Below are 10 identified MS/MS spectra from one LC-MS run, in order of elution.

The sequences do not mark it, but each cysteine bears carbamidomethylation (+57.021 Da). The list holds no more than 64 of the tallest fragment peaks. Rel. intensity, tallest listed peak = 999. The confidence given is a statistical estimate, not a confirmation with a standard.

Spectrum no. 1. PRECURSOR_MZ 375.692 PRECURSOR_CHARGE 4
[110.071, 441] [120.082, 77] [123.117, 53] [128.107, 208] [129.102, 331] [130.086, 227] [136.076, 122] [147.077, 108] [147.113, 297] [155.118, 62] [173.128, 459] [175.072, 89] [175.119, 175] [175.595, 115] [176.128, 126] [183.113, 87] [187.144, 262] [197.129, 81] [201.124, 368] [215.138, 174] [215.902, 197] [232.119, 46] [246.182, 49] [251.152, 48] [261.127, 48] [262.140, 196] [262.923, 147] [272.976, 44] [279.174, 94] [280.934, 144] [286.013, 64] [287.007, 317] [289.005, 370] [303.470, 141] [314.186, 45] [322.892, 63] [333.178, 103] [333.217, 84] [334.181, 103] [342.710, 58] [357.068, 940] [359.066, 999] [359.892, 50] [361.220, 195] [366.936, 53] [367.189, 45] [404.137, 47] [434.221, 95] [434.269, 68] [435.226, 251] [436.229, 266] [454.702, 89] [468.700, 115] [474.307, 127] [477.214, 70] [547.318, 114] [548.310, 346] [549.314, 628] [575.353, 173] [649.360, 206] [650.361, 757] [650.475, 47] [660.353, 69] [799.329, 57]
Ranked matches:
- KEHEYEHLTSVK, 90%
Protein: Acetyl-coenzyme A synthetase 1 (ACS1, Q01574)
Organism: Saccharomyces cerevisiae
Residues whose order the peaks leave open: K1-E6
Peak assignments:
m/z 110.071: imm(H)
m/z 129.102: y1-H2O
m/z 130.086: y1-NH3
m/z 136.076: imm(Y)
m/z 147.113: y1
m/z 246.182: y2
m/z 333.217: y3
m/z 342.710: y6++
m/z 434.269: y4
m/z 468.700: b7-NH3++
m/z 477.214: b7++
m/z 799.329: b6-NH3

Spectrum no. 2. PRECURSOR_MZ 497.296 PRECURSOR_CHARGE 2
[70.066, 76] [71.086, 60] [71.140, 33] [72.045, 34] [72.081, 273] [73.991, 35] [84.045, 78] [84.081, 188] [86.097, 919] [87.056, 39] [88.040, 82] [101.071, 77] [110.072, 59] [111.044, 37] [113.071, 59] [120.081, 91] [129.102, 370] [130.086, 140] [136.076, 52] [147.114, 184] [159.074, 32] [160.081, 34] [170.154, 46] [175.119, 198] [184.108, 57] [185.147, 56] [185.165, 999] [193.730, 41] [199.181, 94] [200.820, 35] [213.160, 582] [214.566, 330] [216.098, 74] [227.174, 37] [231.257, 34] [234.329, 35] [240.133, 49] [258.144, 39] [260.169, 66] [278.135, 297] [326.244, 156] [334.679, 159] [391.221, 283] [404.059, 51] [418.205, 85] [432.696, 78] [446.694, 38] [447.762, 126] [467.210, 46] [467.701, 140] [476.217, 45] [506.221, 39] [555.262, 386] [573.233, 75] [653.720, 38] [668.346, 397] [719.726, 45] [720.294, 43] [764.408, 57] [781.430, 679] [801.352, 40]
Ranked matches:
- VILLHNER, 98%
Protein: DNA mismatch repair protein PMS1 (PMS1, P14242)
Organism: Saccharomyces cerevisiae
Residues whose order the peaks leave open: N6-E7
Peak assignments:
m/z 72.081: imm(V)
m/z 84.045: imm(E-H2O)
m/z 86.097: imm(L/I)
m/z 87.056: imm(N)
m/z 110.072: imm(H)
m/z 175.119: y1
m/z 185.165: a2
m/z 199.181: internal-IL-CO
m/z 213.160: b2
m/z 227.174: internal-IL
m/z 278.135: y4++
m/z 326.244: b3
m/z 334.679: y5++
m/z 391.221: y6++
m/z 418.205: y3
m/z 447.762: y7++
m/z 555.262: y4
m/z 668.346: y5
m/z 764.408: y6-NH3
m/z 781.430: y6

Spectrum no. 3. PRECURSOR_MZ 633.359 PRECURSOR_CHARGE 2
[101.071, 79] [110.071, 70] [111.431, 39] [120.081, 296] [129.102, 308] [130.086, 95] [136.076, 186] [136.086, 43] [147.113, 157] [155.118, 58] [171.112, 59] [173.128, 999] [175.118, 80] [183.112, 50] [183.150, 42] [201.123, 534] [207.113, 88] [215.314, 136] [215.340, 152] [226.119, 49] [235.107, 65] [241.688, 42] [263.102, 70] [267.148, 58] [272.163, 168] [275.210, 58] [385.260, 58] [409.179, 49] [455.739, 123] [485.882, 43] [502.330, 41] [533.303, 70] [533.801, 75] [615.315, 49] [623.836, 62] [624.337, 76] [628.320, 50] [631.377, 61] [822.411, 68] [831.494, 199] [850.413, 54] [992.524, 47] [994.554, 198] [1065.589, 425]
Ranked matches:
- TVAYSLENLKK, 99%
Protein: GID complex subunit 5 (VID28, P40547)
Organism: Saccharomyces cerevisiae
Residues whose order the peaks leave open: T1-V2, S5-L6, N8-L9
Peak assignments:
m/z 129.102: y1-H2O
m/z 130.086: y1-NH3
m/z 136.076: imm(Y)
m/z 147.113: y1
m/z 171.112: internal-VA
m/z 173.128: a2
m/z 183.112: b2-H2O
m/z 201.123: b2
m/z 207.113: internal-AY-CO
m/z 235.107: internal-AY
m/z 272.163: b3
m/z 275.210: y2
m/z 502.330: y4
m/z 533.303: y9++
m/z 533.801: y9++ iso1
m/z 631.377: y5
m/z 831.494: y7
m/z 994.554: y8
m/z 1065.589: y9

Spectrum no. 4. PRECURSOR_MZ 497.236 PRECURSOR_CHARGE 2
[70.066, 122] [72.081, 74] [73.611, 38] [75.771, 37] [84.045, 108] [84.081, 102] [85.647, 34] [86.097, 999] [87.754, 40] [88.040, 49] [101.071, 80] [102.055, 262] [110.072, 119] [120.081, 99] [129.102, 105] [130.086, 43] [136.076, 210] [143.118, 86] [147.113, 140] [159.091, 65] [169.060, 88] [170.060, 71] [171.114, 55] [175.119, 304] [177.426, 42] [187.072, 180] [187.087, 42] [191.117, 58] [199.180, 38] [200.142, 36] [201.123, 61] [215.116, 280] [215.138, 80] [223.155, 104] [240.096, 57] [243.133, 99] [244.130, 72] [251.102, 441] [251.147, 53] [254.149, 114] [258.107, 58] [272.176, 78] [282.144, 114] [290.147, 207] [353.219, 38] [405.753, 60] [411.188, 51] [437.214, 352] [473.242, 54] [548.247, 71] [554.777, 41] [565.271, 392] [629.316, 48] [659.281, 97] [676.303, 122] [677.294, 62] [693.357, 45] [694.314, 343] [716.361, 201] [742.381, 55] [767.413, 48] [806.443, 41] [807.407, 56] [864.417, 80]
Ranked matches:
- EGLEQFDR, 99%
Protein: 2-deoxy-glucose resistant protein 2 (DGR2, P32330)
Organism: Saccharomyces cerevisiae
Residues whose order the peaks leave open: none
Peak assignments:
m/z 84.045: imm(E-H2O)
m/z 86.097: imm(L/I)
m/z 88.040: imm(D)
m/z 101.071: imm(Q)
m/z 102.055: a1
m/z 120.081: imm(F)
m/z 143.118: internal-GL-CO
m/z 169.060: b2-H2O
m/z 171.114: internal-GL
m/z 175.119: y1
m/z 187.072: b2
m/z 215.138: internal-LE-CO
m/z 240.096: internal-EQ-H2O
m/z 243.133: internal-LE
m/z 258.107: internal-EQ
m/z 282.144: b3-H2O
m/z 290.147: y2
m/z 411.188: b4-H2O
m/z 437.214: y3
m/z 548.247: y4-NH3
m/z 565.271: y4
m/z 676.303: y5-H2O
m/z 677.294: y5-NH3
m/z 694.314: y5
m/z 807.407: y6
m/z 864.417: y7

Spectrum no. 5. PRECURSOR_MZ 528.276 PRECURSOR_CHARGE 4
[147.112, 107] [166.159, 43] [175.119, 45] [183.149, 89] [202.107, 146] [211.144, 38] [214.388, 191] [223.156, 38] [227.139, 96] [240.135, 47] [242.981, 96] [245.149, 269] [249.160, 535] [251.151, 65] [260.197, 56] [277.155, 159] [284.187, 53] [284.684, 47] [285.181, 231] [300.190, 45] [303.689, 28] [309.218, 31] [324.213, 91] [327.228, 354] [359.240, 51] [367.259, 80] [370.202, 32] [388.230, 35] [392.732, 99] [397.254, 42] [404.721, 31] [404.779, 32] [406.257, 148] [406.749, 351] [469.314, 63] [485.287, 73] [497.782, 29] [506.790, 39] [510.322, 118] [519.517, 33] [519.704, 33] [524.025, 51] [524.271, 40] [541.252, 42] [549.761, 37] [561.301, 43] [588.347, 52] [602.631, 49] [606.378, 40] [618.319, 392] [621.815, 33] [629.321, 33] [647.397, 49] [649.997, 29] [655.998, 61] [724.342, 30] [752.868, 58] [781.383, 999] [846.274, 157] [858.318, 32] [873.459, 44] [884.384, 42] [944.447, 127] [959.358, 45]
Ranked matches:
- KQIVHFDDDIDHHLHLK, 90%
Protein: Exodeoxyribonuclease 1 (EXO1, P39875)
Organism: Saccharomyces cerevisiae
Residues whose order the peaks leave open: K1-V4, F6-D7, I10-D11, H13-L14
Peak assignments:
m/z 147.112: y1
m/z 240.135: b2-NH3
m/z 260.197: y2
m/z 303.689: b5++
m/z 392.732: y6++
m/z 397.254: y3
m/z 469.314: b4
m/z 497.782: y8-H2O++
m/z 506.790: y8++
m/z 524.025: p-NH3++++
m/z 524.271: p-NH3++++ iso1
m/z 541.252: b9-NH3++
m/z 549.761: b9++
m/z 606.378: b5
m/z 621.815: y10++
m/z 647.397: y5
m/z 752.868: y12++

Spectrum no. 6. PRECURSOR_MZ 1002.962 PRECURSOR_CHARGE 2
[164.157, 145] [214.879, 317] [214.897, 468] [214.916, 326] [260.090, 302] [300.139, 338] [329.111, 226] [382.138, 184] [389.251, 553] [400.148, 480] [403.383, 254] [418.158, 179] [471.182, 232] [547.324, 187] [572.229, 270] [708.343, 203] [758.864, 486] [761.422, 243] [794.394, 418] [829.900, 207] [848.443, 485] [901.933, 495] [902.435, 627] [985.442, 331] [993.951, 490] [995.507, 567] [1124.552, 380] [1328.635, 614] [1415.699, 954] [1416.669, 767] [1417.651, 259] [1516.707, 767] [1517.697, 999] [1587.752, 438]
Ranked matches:
- SDGSAATSGFEFSKEDTLR, 99%
Protein: 26S proteasome regulatory subunit RPN1 (RPN1, P38764)
Organism: Saccharomyces cerevisiae
Residues whose order the peaks leave open: S1-D2, G9-F10, K14-D16, T17-R19
Peak assignments:
m/z 260.090: b3
m/z 329.111: b4-H2O
m/z 389.251: y3
m/z 400.148: b5-H2O
m/z 418.158: b5
m/z 471.182: b6-H2O
m/z 572.229: b7-H2O
m/z 708.343: y12++
m/z 758.864: y13++
m/z 761.422: y6
m/z 794.394: y14++
m/z 829.900: y15++
m/z 848.443: y7
m/z 901.933: y17++
m/z 902.435: y17++ iso1
m/z 993.951: p-H2O++
m/z 995.507: y8
m/z 1124.552: y9
m/z 1328.635: y11
m/z 1415.699: y12
m/z 1516.707: y13
m/z 1587.752: y14

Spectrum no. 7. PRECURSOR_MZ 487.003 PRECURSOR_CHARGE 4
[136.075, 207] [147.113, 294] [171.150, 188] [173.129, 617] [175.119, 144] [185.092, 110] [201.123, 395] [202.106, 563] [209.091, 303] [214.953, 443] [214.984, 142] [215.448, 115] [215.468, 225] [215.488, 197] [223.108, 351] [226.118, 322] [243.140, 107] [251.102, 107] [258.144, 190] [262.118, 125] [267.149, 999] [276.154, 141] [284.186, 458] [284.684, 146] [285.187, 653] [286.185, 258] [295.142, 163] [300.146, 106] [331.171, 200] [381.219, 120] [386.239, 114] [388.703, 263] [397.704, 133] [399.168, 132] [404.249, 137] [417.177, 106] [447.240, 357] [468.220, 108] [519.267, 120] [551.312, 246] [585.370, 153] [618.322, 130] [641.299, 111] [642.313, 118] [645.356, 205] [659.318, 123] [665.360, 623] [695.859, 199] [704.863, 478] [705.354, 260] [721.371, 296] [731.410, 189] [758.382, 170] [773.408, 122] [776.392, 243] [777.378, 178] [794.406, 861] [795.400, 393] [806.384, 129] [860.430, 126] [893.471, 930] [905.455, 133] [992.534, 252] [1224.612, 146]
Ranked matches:
- FFNKPSMTVVENFKEK, 99%
Protein: Exodeoxyribonuclease 1 (EXO1, P39875)
Organism: Saccharomyces cerevisiae
Residues whose order the peaks leave open: N3-K4, P5-S6, M7-T8
Peak assignments:
m/z 147.113: y1
m/z 173.129: internal-TV-CO
m/z 185.092: internal-PS
m/z 201.123: internal-TV
m/z 258.144: y2-H2O
m/z 262.118: internal-FN
m/z 267.149: a2
m/z 276.154: y2
m/z 295.142: b2
m/z 386.239: y3-H2O
m/z 388.703: y6-H2O++
m/z 397.704: y6++
m/z 404.249: y3
m/z 417.177: internal-PSMT
m/z 447.240: y7++
m/z 468.220: b8-H2O++
m/z 519.267: b4-H2O
m/z 551.312: y4
m/z 665.360: y5
m/z 695.859: y12-H2O++
m/z 704.863: y12++
m/z 721.371: b6
m/z 776.392: y6-H2O
m/z 777.378: y6-NH3
m/z 794.406: y6
m/z 893.471: y7
m/z 992.534: y8
m/z 1224.612: y10

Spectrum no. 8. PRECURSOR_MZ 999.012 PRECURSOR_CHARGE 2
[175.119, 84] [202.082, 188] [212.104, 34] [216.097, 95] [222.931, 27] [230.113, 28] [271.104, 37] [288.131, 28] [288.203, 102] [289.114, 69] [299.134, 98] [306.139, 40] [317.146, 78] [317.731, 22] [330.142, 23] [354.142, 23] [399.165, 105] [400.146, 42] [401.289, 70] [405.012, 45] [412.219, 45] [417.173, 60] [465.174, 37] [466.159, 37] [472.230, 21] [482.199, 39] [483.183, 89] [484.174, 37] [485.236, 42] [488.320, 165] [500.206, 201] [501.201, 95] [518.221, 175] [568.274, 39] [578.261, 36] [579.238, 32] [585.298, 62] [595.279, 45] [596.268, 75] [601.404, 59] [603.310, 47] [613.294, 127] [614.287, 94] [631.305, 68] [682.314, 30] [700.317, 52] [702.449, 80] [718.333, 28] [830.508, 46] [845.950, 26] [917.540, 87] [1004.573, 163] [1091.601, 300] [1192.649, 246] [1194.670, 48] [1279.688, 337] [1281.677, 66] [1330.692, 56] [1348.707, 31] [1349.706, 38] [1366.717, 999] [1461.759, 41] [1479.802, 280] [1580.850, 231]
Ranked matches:
- SNSQTISSTSSSQTLSILR, 99%
Protein: Sporulation-specific protein 22 (SPO22, P40511)
Organism: Saccharomyces cerevisiae
Residues whose order the peaks leave open: S1-N2
Peak assignments:
m/z 175.119: y1
m/z 202.082: b2
m/z 212.104: internal-QT-H2O
m/z 216.097: internal-SQ
m/z 230.113: internal-QT
m/z 271.104: b3-H2O
m/z 288.203: y2
m/z 289.114: b3
m/z 299.134: internal-SQT-H2O
m/z 317.146: internal-SQT
m/z 330.142: internal-NSQ
m/z 399.165: b4-H2O
m/z 400.146: b4-NH3
m/z 401.289: y3
m/z 417.173: b4
m/z 488.320: y4
m/z 500.206: b5-H2O
m/z 518.221: b5
m/z 601.404: y5
m/z 603.310: a6
m/z 613.294: b6-H2O
m/z 631.305: b6
m/z 702.449: y6
m/z 718.333: b7
m/z 830.508: y7
m/z 845.950: y16-H2O++
m/z 917.540: y8
m/z 1004.573: y9
m/z 1091.601: y10
m/z 1192.649: y11
m/z 1279.688: y12
m/z 1348.707: y13-H2O
m/z 1349.706: y13-H2O iso1
m/z 1366.717: y13
m/z 1479.802: y14
m/z 1580.850: y15

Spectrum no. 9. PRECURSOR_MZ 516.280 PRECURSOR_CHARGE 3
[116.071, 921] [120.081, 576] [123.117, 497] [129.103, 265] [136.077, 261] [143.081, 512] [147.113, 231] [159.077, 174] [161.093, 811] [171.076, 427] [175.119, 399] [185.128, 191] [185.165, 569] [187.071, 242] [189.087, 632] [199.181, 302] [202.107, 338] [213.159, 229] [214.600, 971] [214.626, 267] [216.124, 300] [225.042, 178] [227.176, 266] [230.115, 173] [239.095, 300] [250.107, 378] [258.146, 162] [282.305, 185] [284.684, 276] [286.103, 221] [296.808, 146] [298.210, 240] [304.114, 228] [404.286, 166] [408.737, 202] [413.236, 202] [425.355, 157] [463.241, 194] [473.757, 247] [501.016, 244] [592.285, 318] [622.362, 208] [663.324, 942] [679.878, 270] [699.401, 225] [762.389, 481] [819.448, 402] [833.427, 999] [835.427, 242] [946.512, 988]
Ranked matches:
- STDALILAVAECKR, 99%
Protein: Sporulation-specific protein 22 (SPO22, P40511)
Organism: Saccharomyces cerevisiae
Residues whose order the peaks leave open: S1-T2, A4-I6, C12-K13
Peak assignments:
m/z 159.077: internal-DA-CO
m/z 161.093: a2
m/z 171.076: b2-H2O
m/z 175.119: y1
m/z 185.128: internal-AL
m/z 187.071: internal-DA
m/z 189.087: b2
m/z 199.181: internal-LI-CO
m/z 227.176: internal-LI
m/z 286.103: b3-H2O
m/z 298.210: internal-ALI
m/z 304.114: b3
m/z 413.236: internal-DALI
m/z 463.241: y3
m/z 473.757: y8++
m/z 592.285: y4
m/z 622.362: y11++
m/z 663.324: y5
m/z 679.878: y12++
m/z 762.389: y6
m/z 833.427: y7
m/z 946.512: y8

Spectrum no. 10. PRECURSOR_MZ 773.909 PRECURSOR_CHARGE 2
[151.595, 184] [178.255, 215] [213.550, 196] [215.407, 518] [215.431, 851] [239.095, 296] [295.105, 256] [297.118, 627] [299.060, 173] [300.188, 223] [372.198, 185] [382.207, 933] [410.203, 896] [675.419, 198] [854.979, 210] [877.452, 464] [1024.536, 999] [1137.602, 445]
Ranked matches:
- (pyro)-QNAIIFSDLSQSIK, 90%
Protein: MutS protein homolog 5 (MSH5, Q12175)
Organism: Saccharomyces cerevisiae
Residues whose order the peaks leave open: Q1-A3, S7-K14
Peak assignments:
m/z 297.118: b3
m/z 382.207: a4
m/z 410.203: b4
m/z 877.452: y8
m/z 1024.536: y9
m/z 1137.602: y10

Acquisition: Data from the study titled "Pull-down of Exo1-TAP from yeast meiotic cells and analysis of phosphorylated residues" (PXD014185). Organism(s): Saccharomyces cerevisiae. Sample conditions: strain: VBD2070; material: meiotic cells; genotype: ndt80 deletion, Exo1-TAP, inducible CDC5; treatment: CDC5 induction; time: 8 h 15 min in meiosis (1 h 15 min after CDC5 induction); medium: sporulation medium; extract: Exo1-TAP pull-down, excised gel band. The protease used was trypsin. The measurements used Q Exactive HF-X as the mass spectrometer and HCD for fragmentation.